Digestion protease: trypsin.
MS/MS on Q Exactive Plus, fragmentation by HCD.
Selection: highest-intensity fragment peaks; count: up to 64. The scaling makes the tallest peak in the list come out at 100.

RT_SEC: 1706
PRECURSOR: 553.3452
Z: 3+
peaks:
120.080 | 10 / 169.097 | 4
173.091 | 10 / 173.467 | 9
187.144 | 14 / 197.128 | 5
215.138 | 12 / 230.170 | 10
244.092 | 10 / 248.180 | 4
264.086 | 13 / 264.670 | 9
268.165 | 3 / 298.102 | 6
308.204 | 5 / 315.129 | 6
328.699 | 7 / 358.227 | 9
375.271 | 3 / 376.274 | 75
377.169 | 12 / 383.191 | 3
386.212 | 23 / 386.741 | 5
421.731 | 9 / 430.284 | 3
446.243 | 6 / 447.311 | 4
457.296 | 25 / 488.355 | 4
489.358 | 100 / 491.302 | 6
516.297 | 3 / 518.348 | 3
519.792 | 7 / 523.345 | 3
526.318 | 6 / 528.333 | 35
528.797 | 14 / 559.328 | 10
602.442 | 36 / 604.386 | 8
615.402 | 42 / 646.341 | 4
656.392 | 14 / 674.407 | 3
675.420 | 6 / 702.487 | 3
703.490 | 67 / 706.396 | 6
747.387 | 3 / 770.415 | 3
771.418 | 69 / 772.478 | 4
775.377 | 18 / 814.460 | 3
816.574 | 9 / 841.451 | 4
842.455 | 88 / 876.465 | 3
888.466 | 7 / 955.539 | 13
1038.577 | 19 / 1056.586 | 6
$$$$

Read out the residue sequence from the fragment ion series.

The precursor at m/z 553.3452, charge 3+, has a neutral mass of 1657.014 Da.

The y series goes from the C-terminus, and its starting value is water plus a proton (19.018):
y1 376.274: +357.256 = K(+229.16)
y2 489.358: +113.084 = L/I
y3 602.442: +113.084 = L/I
y4 703.490: +101.048 = T
y5 816.574: +113.084 = L/I
Final y -> MH+: 841.45 = a gap of unknown composition

From a start of one proton (1.007), the b ions read from the N-terminal end:
b1 358.227: +357.220 = Q with the terminal +229.16
b2 457.296: +99.069 = V
b3 528.333: +71.037 = A
b4 656.392: +128.059 = Q
b5 771.418: +115.026 = D
b6 842.455: +71.037 = A
b7 955.539: +113.084 = L/I
b8 1056.586: +101.047 = T
MH+ less water exceeds the last b ion by 583.42, corresponding to a gap of unknown composition

The match is the peptide [TMT6plex]-QVAQDAITLLK[TMT6plex]. Its calculated mass is 1657.018 Da. The ladders do not distinguish L from I.

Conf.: 0.99
Annotated peaks: 489.358 (y2), 842.455 (b6), 376.274 (y1), 771.418 (b5), 703.490 (y4), 602.442 (y3), 528.333 (b3), 457.296 (b2), 1038.577 (b8-H2O), 187.144 (int. IT-CO), 656.392 (b4), 955.539 (b7), 215.138 (int. IT), 230.170 (intact tag), 244.092 (int. QD), 816.574 (y5), 358.227 (b1), 1056.586 (b8), 315.129 (int. AQD), 197.128 (int. IT-H2O), 814.460 (a6)
Probable second peptide in the scan: [TMT6plex]-TWEEIPALDK[TMT6plex] (3+), giving 491.302 (y2), 604.386 (y3), 646.341 (b3), 675.420 (y4), 772.478 (y5), 775.377 (b4), 888.466 (b5)